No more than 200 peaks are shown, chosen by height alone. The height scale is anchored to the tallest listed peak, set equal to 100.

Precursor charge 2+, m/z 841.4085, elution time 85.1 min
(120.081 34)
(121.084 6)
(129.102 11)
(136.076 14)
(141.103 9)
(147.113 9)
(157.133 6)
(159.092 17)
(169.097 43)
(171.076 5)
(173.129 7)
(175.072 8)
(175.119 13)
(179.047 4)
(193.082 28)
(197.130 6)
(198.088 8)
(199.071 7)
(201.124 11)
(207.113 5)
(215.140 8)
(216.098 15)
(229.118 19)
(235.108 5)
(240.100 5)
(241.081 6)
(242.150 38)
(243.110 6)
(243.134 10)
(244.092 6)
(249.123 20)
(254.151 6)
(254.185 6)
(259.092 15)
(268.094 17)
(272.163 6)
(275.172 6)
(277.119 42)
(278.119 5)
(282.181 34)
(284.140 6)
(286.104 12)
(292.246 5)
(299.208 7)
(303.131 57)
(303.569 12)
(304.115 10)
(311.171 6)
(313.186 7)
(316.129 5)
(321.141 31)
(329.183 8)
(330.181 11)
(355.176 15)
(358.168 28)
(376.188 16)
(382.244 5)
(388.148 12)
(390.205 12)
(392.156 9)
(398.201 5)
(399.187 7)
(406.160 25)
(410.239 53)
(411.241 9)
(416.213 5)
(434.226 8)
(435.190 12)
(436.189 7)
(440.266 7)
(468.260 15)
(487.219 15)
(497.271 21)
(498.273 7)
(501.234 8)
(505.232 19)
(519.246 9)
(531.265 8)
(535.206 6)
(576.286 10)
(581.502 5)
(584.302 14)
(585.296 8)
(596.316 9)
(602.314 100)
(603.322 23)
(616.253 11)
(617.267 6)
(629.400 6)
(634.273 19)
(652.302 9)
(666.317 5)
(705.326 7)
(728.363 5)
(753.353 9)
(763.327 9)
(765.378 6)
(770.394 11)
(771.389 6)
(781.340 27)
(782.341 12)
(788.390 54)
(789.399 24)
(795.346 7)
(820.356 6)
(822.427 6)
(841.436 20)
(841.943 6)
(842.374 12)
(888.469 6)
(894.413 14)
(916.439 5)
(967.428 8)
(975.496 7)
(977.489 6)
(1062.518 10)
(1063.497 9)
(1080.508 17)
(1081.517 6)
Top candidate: EFVEEFIWPAIQSS
Match probability: 99%
Modifications: none; Elemental formula: C80H112N16O24; Error: -0.6 ppm; Share of listed intensity explained: 67%; Bond coverage: 10 of 13; Neutral mass: 1680.802 Da; Order not fixed by the main ion series: E1-F2, P9-A10
Ion assignments: 120.08 = immonium F, 121.08 = immonium F isotope, 141.10 = int(PA-CO), 159.09 = immonium W, 169.10 = int(PA), 175.07 = y2-H2O+, 193.08 = y2+, 198.09 = int(QS-H2O), 201.12 = int(VE-CO), 216.10 = int(QS), 229.12 = int(VE), 241.08 = int(EE-H2O), 242.15 = int(IQ), 249.12 = a2+, 259.09 = int(EE), 277.12 = b2+, 282.18 = int(PAI), 284.14 = int(WP), 303.13 = y3-H2O+, 304.12 = y3-NH3+, 311.17 = int(IQS-H2O), 313.19 = int(AIQ), 321.14 = y3+, 329.18 = int(IQS), 355.18 = int(WPA), 376.19 = b3+, 388.15 = int(EEF-H2O), 390.21 = int(EFI), 406.16 = int(EEF), 410.24 = int(PAIQ), 411.24 = int(PAIQ) isotope, 416.21 = y4-H2O+, 434.23 = y4+, 468.26 = int(IWPA), 487.22 = b4-H2O+, 497.27 = int(PAIQS), 498.27 = int(PAIQS) isotope, 505.23 = b4+, 519.25 = int(EEFI), 576.29 = int(EFIW), 584.30 = y6-H2O+, 585.30 = y6-NH3+, 602.31 = y6+, 603.32 = y6+ isotope, 634.27 = b5+, 763.33 = b6-H2O+, 770.39 = y7-H2O+, 781.34 = b6+, 782.34 = b6+ isotope, 788.39 = y7+, 789.40 = y7+ isotope, 894.41 = b7+, 1080.51 = b8+, 1081.52 = b8+ isotope

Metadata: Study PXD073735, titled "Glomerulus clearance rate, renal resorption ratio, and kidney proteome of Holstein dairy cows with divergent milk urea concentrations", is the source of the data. Organism of origin: Bos taurus. Sample conditions: strain: German Holstein; material: kidney cortex and medulla; medium: total mixed ration, 15% crude protein. The protease here was trypsin. The spectra were recorded on Q Exactive HF.